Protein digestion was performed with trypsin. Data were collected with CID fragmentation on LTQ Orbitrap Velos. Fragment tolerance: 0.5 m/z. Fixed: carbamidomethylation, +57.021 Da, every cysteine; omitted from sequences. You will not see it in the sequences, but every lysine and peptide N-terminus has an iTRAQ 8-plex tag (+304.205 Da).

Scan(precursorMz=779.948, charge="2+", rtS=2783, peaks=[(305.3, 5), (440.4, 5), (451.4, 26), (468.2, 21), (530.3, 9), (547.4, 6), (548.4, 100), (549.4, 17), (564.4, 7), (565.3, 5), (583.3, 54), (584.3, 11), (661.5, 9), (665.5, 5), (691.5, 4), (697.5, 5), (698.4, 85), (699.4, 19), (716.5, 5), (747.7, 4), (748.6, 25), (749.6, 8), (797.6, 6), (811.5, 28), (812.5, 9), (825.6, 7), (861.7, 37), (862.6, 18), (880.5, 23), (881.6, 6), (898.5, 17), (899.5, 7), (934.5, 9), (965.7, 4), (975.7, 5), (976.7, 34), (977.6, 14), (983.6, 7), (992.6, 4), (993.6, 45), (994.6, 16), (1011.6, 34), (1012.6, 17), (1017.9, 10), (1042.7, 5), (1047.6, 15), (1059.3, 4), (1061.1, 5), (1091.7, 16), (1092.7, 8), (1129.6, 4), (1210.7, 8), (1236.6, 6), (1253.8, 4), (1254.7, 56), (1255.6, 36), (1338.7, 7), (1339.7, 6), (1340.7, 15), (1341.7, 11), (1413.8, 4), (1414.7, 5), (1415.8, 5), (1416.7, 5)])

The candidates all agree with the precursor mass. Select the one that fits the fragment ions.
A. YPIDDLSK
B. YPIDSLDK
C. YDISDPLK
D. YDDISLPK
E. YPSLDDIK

D, namely YDDISLPK.

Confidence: very high, 99%
Labelled peaks:
a1	440.4
y1	451.4
b1	468.2
y2-H2O	530.3
y2	548.4
y2 isotope	549.4
b2	583.3
b2 isotope	584.3
y3	661.5
b3	698.4
b3 isotope	699.4
y4	748.6
y4 isotope	749.6
b4	811.5
b4 isotope	812.5
y5	861.7
y5 isotope	862.6
b5-H2O	880.5
b5-H2O isotope	881.6
b5	898.5
b5 isotope	899.5
y6	976.7
y6 isotope	977.6
a6	983.6
b6-H2O	993.6
b6-H2O isotope	994.6
b6	1011.6
b6 isotope	1012.6
y7	1091.7
y7 isotope	1092.7